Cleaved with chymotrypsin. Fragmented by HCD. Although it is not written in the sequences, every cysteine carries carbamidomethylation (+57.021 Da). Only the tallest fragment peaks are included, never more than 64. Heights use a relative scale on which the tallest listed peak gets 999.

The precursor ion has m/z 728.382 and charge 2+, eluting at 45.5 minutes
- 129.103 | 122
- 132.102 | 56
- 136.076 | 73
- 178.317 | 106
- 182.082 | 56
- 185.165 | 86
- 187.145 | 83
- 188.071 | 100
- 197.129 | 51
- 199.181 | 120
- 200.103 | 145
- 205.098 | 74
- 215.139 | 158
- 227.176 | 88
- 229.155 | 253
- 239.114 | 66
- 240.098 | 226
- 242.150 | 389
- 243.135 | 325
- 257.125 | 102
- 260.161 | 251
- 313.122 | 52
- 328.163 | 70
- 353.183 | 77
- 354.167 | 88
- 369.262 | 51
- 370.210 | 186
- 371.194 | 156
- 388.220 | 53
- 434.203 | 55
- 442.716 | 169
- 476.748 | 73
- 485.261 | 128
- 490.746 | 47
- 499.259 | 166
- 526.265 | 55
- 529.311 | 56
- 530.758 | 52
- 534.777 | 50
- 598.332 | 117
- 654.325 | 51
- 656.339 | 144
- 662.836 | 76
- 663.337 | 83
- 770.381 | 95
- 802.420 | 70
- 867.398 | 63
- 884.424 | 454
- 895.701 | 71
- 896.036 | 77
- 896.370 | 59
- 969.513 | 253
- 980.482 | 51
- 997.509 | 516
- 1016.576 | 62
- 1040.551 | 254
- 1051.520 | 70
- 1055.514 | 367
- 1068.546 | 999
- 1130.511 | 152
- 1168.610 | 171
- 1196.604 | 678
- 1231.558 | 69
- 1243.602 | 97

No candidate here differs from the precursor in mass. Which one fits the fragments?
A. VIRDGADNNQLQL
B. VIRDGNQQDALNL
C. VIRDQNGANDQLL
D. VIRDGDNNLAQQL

D; VIRDGDNNLAQQL.

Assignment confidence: firm, 99%
Annotation:
132.102	y1
185.165	a2
200.103	int. AQ
242.150	y2-H2O
243.135	y2-NH3
257.125	int. QQ
260.161	y2
328.163	int. AQQ
369.262	b3
370.210	y3-H2O
371.194	y3-NH3
388.220	y3
434.203	b8-NH3²⁺
442.716	b8²⁺
490.746	b9-NH3²⁺
499.259	b9²⁺
526.265	b10-NH3²⁺
534.777	b10²⁺
654.325	b12-NH3²⁺
656.339	b6
662.836	b12²⁺
663.337	b12²⁺+i
770.381	b7
867.398	b8-NH3
884.424	b8
969.513	a9
980.482	b9-NH3
997.509	b9
1040.551	a10
1051.520	b10-NH3
1068.546	b10
1168.610	a11
1196.604	b11
1243.602	y11